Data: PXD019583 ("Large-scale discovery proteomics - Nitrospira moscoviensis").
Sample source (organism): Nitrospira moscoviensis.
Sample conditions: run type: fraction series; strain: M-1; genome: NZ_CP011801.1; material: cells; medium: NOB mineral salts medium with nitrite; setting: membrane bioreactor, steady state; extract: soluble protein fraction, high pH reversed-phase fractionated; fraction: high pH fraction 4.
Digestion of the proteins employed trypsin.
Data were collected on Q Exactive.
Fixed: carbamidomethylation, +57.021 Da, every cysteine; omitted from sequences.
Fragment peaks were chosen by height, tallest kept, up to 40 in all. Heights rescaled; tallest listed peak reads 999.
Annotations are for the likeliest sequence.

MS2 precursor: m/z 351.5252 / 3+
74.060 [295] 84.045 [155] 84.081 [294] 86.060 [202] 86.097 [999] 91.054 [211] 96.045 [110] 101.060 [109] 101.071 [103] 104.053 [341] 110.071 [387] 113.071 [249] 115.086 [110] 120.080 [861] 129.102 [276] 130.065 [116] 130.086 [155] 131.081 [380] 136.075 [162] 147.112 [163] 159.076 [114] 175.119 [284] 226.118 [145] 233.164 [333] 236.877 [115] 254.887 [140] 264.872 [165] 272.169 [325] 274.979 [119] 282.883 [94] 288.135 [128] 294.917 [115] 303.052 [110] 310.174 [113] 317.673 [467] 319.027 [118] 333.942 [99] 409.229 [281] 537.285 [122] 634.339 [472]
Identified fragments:
m/z 175.119: y1 +R
m/z 272.169: y2 +P
m/z 409.229: y3 +H
m/z 537.285: y4 +Q
m/z 634.339: y5 +P
m/z 317.673: y5(2+)
m/z 159.076: b2 +GT
m/z 288.135: b3-H2O
m/z 131.081: a2
m/z 226.118: int(PQ)
m/z 74.060: T immonium
m/z 84.045: Q-NH3 immonium
m/z 86.097: L/I immonium
m/z 101.071: Q immonium
m/z 110.071: H immonium
m/z 120.080: F immonium
Candidate peptides:
- GTFIPQHPR [secure, 99%]
PTMs: none | Formula: C48H73N15O12 | Monoisotopic mass: 1051.5563 Da | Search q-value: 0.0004 | Species: Nitrospira moscoviensis | Stretches of unproven order: G1-T2, F3-I4